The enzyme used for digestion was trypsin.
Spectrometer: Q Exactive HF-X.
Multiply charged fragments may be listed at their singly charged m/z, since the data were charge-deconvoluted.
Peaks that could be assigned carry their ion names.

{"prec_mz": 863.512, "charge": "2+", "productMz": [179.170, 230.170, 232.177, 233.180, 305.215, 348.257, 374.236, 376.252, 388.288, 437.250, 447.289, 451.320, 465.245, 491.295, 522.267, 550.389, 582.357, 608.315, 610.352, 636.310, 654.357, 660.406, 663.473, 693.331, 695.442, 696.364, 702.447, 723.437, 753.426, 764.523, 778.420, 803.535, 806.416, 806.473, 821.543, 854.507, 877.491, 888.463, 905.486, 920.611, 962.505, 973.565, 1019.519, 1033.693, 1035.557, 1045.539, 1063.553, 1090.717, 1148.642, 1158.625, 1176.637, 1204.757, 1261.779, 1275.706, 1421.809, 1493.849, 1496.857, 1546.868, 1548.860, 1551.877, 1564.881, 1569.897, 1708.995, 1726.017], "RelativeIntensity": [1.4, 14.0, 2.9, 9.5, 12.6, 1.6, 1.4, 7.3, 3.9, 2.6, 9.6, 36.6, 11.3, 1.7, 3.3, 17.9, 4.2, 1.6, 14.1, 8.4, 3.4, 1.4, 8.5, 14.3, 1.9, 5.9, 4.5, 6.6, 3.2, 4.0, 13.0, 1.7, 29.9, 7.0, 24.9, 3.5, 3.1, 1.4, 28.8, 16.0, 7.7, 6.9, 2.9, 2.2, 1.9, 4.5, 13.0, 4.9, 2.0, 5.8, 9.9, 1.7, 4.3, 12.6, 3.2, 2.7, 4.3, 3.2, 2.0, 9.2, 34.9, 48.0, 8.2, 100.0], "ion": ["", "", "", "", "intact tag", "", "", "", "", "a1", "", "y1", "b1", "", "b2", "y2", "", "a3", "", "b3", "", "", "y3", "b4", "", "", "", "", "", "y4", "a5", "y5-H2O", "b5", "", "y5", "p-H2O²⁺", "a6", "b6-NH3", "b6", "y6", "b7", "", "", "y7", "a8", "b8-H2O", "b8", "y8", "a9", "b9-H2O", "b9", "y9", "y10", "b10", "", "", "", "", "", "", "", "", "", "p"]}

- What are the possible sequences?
  (+304.21)-C(+57.02)GNGIVGTIVK(+304.21) - 99%

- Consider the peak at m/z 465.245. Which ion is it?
  The ion b1 gives the peak at m/z 465.245; it corresponds to the first residue (C), charge 1+.

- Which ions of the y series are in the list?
  y1, y2, y3, y4, y5, y6, y7, y8, y9 and y10.

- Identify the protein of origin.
  PDZ and LIM domain protein 4 (PDLIM4, A0A9F2R0F8), residues 258 to 268.

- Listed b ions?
  b1, b2, b3, b4, b5, b6, b7, b8, b9 and b10.